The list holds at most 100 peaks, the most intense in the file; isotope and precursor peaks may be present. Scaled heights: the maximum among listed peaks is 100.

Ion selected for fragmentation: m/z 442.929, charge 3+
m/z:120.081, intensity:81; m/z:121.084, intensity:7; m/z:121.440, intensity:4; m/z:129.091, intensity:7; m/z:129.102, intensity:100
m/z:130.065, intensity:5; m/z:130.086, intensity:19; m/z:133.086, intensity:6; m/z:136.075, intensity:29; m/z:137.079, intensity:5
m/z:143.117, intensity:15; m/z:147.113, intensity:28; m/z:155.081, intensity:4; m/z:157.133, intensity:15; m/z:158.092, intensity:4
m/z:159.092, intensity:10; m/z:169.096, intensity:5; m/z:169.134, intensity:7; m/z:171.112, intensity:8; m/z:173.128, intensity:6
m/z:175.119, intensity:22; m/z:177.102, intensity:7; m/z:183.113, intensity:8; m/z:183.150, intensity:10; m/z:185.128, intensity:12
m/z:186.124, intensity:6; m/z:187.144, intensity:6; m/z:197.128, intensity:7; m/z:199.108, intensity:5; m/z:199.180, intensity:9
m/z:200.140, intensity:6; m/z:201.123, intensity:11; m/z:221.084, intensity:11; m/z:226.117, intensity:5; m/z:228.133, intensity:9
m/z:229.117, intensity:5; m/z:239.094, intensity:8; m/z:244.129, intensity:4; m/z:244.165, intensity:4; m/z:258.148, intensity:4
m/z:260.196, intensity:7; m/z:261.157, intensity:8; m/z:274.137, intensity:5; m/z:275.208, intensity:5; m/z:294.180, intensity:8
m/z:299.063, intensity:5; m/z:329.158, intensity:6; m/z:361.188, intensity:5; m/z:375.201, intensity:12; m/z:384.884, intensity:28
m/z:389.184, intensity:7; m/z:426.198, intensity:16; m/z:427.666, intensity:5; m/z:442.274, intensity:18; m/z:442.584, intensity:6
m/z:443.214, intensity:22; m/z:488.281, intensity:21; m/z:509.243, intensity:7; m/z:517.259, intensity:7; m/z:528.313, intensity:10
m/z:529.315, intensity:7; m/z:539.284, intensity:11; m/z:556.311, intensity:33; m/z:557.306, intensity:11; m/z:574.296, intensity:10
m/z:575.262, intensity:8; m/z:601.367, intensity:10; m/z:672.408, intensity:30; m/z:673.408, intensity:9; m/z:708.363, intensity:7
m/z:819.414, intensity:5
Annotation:
  147.11 y1
  261.16 y2
  375.20 y3
  488.28 y4
  601.37 y5
  672.41 y6
  200.14 b2
  556.31 b5
  129.10 y1-18
  130.09 y1-17
  244.13 y2-17
  183.11 b2-17
  426.20 b4-17
  539.28 b5-17
  528.31 a5
  529.32 a5+i
  673.41 y6+i
Peptide candidates:
  KAENIVALLNNK, probability 0.99
PTMs: none
Molecular formula: C58H103N17O18
Share of listed intensity explained: 38%
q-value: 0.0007
Observed mass: 1325.765 Da
Residues the ladder does not order: K1-A2, E3-I5

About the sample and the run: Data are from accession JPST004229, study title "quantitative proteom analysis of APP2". The sample originates from Arabidopsis thaliana. Protein digestion was performed with trypsin. The measurements used Orbitrap Exploris 480 as the mass spectrometer and HCD for fragmentation.